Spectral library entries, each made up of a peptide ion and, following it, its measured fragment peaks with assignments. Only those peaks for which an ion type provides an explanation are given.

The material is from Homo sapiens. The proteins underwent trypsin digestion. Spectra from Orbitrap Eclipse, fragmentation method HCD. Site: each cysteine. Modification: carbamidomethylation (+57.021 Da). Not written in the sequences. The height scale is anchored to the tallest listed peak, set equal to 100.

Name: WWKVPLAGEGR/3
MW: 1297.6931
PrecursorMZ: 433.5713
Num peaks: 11
159.091 45 W immonium
175.118 12 y1
232.140 28 y2
350.193 10 y7++
418.204 50 y4
489.241 100 y5
583.304 11 b4-NH3
600.332 17 b4
602.326 19 y6
699.377 78 y7
798.449 17 y8
Conf.: confident, 99%